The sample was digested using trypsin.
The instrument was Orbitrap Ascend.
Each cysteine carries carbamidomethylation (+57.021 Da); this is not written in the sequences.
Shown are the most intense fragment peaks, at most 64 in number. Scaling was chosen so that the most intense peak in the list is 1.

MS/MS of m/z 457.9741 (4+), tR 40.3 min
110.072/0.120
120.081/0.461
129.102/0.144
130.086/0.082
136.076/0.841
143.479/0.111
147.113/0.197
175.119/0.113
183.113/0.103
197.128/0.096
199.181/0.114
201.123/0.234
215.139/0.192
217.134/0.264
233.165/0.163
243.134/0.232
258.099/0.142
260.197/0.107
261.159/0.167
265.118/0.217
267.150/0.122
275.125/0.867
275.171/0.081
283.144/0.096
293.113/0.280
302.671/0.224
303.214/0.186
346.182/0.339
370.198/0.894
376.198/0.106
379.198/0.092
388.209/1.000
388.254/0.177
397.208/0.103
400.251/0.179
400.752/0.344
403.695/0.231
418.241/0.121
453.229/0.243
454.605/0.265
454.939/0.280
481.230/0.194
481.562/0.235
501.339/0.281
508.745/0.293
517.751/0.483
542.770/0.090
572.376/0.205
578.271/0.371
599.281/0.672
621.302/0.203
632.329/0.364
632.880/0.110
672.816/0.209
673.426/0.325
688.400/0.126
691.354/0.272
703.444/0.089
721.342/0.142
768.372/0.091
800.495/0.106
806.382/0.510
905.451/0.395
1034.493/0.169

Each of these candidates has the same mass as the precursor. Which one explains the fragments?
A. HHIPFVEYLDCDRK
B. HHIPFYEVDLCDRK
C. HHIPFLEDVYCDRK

Selected: B, HHIPFYEVDLCDRK. The b and y ions that match come to 14 for A, 20 for B and 12 for C.

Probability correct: 0.99
Ion assignments: 110.072 is imm. H; 120.081 is imm. F; 129.102 is y1-H2O; 130.086 is y1-NH3; 136.076 is imm. Y; 147.113 is y1; 243.134 is b4^2+; 265.118 is YE-CO internal; 275.125 is b2; 293.113 is YE internal; 303.214 is y2; 346.182 is y5^2+; 370.198 is b3-H2O; 388.209 is b3; 403.695 is y6^2+; 418.241 is y3; 453.229 is y7^2+; 481.230 is y11^3+; 481.562 is y11^3+ isotope; 508.745 is y8-H2O^2+; 517.751 is y8^2+; 578.271 is y4; 599.281 is y9^2+; 632.329 is b5; 672.816 is y10^2+; 691.354 is y5; 721.342 is y11^2+; 806.382 is y6; 905.451 is y7; 1034.493 is y8